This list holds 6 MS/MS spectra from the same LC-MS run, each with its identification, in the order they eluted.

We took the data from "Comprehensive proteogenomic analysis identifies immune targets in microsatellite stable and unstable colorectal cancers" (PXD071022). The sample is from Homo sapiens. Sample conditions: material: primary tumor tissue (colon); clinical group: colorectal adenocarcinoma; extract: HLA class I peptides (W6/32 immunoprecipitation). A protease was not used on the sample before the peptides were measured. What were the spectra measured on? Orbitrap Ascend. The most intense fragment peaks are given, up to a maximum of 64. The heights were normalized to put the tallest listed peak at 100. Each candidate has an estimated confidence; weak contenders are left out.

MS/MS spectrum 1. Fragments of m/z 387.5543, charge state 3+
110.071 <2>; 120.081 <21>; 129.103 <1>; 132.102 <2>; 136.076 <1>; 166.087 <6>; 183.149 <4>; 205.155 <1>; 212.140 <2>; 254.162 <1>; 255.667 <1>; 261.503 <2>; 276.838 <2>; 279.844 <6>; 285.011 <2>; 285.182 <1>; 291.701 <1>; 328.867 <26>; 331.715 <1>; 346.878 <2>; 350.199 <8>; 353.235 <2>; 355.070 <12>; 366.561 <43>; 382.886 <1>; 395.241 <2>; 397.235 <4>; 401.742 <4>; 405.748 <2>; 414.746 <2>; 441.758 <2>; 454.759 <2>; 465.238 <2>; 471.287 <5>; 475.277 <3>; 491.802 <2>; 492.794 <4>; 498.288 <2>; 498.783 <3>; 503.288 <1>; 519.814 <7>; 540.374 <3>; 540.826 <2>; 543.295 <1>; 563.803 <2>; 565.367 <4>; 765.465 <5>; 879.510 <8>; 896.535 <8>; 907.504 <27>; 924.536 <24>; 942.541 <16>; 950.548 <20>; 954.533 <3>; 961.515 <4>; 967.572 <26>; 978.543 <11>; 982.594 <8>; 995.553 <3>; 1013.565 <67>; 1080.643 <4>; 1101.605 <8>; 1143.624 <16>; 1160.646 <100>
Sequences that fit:
1. RIRRPMNAF (99%)
Modifications: none
Error: +1.2 ppm
Backbone bonds with an ion: 4 of 8
Order not fixed by the main ion series: R1-R4, P5-M6
Ion assignments: 166.087 y1+, 291.701 b4++, 405.748 b6++, 924.536 b7+, 498.288 b8++, 565.367 b4-NH3+, 331.715 b5-NH3++, 397.235 b6-NH3++, 907.504 b7-NH3+, 978.543 b8-NH3+, 896.535 a7+, 1160.646 p+, 120.081 imm(F)

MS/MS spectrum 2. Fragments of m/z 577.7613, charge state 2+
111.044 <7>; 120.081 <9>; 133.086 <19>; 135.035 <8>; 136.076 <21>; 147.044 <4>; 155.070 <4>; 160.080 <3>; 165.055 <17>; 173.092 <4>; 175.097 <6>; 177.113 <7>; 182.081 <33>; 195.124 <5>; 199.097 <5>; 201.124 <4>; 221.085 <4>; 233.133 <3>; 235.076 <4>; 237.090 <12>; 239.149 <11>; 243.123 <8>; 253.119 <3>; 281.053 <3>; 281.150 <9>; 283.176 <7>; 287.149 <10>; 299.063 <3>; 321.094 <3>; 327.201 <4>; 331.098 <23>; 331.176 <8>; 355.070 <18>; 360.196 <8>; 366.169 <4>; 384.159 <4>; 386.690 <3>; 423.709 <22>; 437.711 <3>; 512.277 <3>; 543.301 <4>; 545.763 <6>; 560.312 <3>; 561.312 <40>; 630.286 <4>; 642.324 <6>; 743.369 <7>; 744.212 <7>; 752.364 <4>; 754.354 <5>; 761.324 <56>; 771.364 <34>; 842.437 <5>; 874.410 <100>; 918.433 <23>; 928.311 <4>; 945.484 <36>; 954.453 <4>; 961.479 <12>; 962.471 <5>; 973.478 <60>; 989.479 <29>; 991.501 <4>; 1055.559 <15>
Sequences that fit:
1. RENIEEFAM[+15.9949] (90%)
Modifications: oxidation on M9
Error: +0.6 ppm
Backbone bonds with an ion: 4 of 8
Order not fixed by the main ion series: R1-E5
Ion assignments: 237.090 y2+, 384.159 y3+, 642.324 b5+, 771.364 b6+, 918.433 b7+, 989.479 b8+, 173.092 y2-CH4SO+, 743.369 a6+, 961.479 a8+, 545.763 p-CH4SO++, 120.081 imm(F)

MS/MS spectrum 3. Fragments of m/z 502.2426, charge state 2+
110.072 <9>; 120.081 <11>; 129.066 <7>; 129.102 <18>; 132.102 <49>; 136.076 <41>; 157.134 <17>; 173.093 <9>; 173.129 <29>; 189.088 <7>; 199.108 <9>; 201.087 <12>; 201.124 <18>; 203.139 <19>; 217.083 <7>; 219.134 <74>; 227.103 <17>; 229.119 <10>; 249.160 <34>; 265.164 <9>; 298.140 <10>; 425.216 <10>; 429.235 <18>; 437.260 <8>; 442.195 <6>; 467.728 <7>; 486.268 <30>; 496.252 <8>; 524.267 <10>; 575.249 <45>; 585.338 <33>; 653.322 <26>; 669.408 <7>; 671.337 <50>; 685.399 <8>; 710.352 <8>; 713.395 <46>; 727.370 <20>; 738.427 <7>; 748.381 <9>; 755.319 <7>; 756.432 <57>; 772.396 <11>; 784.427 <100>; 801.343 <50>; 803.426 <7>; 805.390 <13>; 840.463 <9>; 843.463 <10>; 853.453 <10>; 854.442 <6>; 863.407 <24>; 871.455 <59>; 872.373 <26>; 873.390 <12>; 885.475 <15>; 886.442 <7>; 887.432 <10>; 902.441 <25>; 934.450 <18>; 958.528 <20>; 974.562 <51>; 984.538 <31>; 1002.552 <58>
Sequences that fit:
1. KEDAMPEAL (90%)
Modifications: none
Error: +1.4 ppm
Backbone bonds with an ion: 3 of 8
Order not fixed by the main ion series: K1-M5, P6-E7
Ion assignments: 132.102 y1+, 203.139 y2+, 429.235 y4+, 575.249 b5+, 801.343 b7+

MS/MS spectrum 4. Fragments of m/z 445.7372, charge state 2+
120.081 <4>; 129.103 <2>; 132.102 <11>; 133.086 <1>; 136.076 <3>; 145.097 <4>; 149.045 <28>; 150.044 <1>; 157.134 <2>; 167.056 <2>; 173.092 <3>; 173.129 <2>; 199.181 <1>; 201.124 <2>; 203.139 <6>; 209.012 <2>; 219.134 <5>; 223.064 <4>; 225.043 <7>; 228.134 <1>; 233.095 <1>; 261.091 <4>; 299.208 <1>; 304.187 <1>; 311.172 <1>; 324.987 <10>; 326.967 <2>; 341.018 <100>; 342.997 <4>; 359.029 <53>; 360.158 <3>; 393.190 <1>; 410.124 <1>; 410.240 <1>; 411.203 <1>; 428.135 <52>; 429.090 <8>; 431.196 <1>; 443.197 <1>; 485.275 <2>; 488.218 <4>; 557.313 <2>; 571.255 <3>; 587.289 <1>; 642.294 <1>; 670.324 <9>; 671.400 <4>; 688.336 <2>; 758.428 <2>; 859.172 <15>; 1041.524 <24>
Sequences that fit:
1. MEVAGVTAL (90%)
Modifications: none
Error: +2.2 ppm
Backbone bonds with an ion: 7 of 8
Order not fixed by the main ion series: M1-E2
Ion assignments: 132.102 y1+, 203.139 y2+, 304.187 y3+, 261.091 b2+, 360.158 b3+, 431.196 b4+, 488.218 b5+, 587.289 b6+, 688.336 b7+, 670.324 b7-H2O+, 233.095 a2+

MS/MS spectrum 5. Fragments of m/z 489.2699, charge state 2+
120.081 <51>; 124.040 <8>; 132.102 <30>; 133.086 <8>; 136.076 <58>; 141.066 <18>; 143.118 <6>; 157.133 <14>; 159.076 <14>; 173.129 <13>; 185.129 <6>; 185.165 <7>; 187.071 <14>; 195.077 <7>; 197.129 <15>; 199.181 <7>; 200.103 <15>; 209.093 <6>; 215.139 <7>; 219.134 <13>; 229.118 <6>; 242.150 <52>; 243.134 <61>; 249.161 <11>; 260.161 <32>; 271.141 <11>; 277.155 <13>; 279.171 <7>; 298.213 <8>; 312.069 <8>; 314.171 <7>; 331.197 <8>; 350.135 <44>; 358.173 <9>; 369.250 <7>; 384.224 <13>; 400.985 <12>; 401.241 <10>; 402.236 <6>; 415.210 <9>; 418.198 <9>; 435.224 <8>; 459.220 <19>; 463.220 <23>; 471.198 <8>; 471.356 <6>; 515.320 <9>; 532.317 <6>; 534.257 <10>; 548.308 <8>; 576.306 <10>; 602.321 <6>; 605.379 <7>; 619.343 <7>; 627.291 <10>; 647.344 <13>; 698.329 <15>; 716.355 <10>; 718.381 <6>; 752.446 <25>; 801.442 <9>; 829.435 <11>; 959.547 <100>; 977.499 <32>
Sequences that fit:
1. GEYLLAAQL (99%)
Modifications: none
Error: +2.4 ppm
Backbone bonds with an ion: 7 of 8
Order not fixed by the main ion series: G1-E2
Ion assignments: 132.102 y1+, 260.161 y2+, 331.197 y3+, 402.236 y4+, 515.320 y5+, 187.071 b2+, 350.135 b3+, 463.220 b4+, 576.306 b5+, 647.344 b6+, 718.381 b7+, 242.150 y2-H2O+, 243.134 y2-NH3+, 314.171 y3-NH3+, 384.224 y4-H2O+, 159.076 a2+, 435.224 a4+, 548.308 a5+, 619.343 a6+, 271.141 AAQ internal, 298.213 LLA internal, 369.250 LLAA internal, 136.076 imm(Y)

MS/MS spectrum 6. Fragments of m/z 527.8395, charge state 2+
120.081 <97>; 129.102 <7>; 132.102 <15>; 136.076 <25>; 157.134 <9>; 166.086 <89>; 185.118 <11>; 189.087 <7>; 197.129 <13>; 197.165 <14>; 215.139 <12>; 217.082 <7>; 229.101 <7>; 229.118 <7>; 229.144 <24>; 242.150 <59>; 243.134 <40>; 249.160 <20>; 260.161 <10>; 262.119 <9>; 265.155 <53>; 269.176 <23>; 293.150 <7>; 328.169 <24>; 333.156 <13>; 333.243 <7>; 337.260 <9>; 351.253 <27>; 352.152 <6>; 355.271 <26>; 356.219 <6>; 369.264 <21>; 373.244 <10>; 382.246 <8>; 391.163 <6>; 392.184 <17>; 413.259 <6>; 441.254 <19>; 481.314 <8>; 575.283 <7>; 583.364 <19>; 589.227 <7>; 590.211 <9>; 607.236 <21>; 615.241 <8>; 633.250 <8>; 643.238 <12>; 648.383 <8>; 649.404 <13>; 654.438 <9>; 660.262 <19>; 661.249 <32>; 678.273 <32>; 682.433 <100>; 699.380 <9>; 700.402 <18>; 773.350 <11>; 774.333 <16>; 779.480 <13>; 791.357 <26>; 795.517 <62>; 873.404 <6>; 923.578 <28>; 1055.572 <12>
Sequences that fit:
1. KLLPMVIQL (99%)
Modifications: none
Error: +2.3 ppm
Backbone bonds with an ion: 5 of 8
Order not fixed by the main ion series: K1-L3, P4-M5
Ion assignments: 132.102 y1+, 260.161 y2+, 373.244 y3+, 700.402 y6+, 355.271 b3+, 583.364 b5+, 682.433 b6+, 795.517 b7+, 923.578 b8+, 242.150 y2-H2O+, 243.134 y2-NH3+, 356.219 y3-NH3+, 337.260 b3-H2O+, 654.438 a6+, 328.169 PMV internal, 441.254 LPMV internal